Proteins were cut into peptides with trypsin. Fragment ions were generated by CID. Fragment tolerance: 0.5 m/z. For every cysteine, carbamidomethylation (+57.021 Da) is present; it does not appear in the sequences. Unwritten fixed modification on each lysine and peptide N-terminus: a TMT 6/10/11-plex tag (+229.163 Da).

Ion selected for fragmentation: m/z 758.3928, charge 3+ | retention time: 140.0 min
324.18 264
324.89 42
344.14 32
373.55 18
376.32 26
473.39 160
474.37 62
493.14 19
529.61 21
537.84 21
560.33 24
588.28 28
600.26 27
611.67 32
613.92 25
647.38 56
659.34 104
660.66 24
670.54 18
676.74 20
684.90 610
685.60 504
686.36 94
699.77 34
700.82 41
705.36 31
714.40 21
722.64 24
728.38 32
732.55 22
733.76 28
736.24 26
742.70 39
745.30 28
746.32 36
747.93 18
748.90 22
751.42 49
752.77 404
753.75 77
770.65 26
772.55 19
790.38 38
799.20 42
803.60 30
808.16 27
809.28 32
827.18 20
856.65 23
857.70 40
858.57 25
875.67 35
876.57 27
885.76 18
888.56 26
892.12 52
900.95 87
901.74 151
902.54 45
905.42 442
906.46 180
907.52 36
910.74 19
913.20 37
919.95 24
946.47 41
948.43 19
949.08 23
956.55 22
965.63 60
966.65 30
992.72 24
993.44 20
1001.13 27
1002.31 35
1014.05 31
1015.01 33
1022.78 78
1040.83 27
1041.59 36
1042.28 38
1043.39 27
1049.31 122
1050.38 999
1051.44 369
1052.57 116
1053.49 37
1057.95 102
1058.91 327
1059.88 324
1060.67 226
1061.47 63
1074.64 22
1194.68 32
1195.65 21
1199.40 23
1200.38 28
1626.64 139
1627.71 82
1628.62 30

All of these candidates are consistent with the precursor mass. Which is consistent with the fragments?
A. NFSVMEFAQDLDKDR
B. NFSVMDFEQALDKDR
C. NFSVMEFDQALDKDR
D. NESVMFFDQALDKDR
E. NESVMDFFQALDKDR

(E)
Ion matches (b and y): 12 for A, 17 for B, 17 for C, 20 for D and 24 for E.

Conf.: near certain, 99%
Assigned peaks: 1050.38 [b14(2+)], 684.90 [y9(2+)], 905.42 [b6], 752.77 [precursor-H2O(3+)], 324.18 [y3(2+)], 906.46 [b6+i], 473.39 [b2], 1626.64 [b12], 659.34 [b4], 900.95 [y13(2+)], 1627.71 [b12+i], 474.37 [b2+i], 965.63 [y14(2+)], 647.38 [y3], 946.47 [y6], 790.38 [b5], 344.14 [b1], 560.33 [b3], 992.72 [b13(2+)], 1074.64 [y7], 537.84 [y7(2+)]